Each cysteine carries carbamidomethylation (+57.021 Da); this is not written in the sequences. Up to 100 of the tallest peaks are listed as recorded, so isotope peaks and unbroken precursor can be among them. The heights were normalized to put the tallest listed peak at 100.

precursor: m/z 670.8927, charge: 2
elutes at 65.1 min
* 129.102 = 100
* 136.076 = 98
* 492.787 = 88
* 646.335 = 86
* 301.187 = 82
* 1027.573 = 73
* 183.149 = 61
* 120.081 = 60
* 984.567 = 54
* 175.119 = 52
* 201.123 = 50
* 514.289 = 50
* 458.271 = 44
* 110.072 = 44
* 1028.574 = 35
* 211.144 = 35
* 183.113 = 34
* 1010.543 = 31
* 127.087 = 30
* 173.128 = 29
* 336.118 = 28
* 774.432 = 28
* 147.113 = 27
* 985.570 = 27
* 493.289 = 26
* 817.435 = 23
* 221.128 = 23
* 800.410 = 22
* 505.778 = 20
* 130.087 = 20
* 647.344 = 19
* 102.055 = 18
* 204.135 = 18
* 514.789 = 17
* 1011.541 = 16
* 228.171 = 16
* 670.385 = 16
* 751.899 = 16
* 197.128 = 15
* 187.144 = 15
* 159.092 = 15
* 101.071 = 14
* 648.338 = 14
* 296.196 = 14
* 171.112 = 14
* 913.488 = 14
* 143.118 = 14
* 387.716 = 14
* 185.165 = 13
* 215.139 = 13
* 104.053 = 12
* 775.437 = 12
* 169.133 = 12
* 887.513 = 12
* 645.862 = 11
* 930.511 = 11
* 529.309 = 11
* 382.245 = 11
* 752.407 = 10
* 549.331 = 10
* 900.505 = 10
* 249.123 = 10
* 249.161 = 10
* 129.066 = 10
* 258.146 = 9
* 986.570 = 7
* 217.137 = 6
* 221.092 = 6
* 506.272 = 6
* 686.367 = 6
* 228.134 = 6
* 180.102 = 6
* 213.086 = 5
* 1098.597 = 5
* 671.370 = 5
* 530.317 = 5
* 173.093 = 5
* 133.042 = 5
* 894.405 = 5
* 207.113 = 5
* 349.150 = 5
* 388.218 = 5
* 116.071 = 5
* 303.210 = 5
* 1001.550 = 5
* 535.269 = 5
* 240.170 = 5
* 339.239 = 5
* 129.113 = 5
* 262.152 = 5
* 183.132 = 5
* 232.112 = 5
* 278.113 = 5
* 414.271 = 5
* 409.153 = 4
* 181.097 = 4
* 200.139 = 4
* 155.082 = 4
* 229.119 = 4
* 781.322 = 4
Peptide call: VTIPLK(carb)GMPVSR
Conf.: probable, 90%
Modified residues: carbamylation on K6; Elemental formula: C59H105N17O16S; Calculated monoisotopic mass: 1339.7646 Da; Mass error: +4.7 ppm; Matched intensity: 33%; Bond coverage: 8 of 11; Species: Dreissena polymorpha; Measured neutral mass: 1339.771 Da; Residues whose order the peaks leave open: V1-T2, G7-M8, P9-V10
Labelled peaks:
104.053,Imm-M
129.113,Imm-R
173.128,a2
175.119,y1
183.113,b2-H2O
201.123,b2
262.152,y2
296.196,b3-H2O
382.245,internal PLK(carb)
458.271,y4
505.778,y9-NH3++
514.289,y9++
514.789,y9++ 13C
646.335,y6
647.344,y6 13C
800.410,y7-NH3
817.435,y7
913.488,y8-NH3
930.511,y8
1010.543,y9-NH3
1011.541,y9-NH3 13C
1027.573,y9
1028.574,y9 13C

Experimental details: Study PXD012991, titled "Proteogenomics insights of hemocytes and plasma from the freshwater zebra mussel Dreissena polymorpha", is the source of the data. The origin of the sample is Dreissena polymorpha. Protein digestion was performed with trypsin. The peptides were measured on Q Exactive.